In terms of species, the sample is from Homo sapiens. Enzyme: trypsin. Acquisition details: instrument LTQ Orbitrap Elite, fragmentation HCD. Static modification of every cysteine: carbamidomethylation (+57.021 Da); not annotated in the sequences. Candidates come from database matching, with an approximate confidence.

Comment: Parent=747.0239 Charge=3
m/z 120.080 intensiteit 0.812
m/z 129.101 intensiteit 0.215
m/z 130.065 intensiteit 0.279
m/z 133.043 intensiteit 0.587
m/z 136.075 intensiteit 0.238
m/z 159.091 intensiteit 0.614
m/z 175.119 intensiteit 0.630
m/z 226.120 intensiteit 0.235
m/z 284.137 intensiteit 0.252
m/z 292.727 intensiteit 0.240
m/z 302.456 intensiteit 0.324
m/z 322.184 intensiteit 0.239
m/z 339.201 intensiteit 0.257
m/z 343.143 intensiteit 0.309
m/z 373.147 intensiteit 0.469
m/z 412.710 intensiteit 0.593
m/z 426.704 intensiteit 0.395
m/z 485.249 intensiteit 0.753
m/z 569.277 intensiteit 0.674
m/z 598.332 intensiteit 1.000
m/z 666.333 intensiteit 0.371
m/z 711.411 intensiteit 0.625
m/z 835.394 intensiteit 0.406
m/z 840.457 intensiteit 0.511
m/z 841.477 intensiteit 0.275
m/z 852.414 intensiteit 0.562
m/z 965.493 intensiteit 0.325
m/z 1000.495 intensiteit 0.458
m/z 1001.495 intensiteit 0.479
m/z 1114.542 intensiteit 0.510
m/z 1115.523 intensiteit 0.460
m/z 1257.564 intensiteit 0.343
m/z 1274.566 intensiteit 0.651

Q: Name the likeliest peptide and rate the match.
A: FLHGNPWLCNCEILYFR, high

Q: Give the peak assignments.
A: 120.08: F immonium, 133.04: C(cam) immonium, 136.08: Y immonium, 159.09: W immonium, 175.12: y1, 284.14: int PW, 322.18: y2, 426.70: b7 2+, 485.25: y3, 569.28: b5, 598.33: y4, 666.33: b6, 711.41: y5, 835.39: b7-NH3, 840.46: y6, 852.41: b7, 965.49: b8, 1000.50: y7, 1001.50: y7 isotope, 1114.54: y8, 1257.56: y9-NH3, 1274.57: y9

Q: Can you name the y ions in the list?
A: y1, y2, y3, y4, y5, y6, y7, y8 and y9.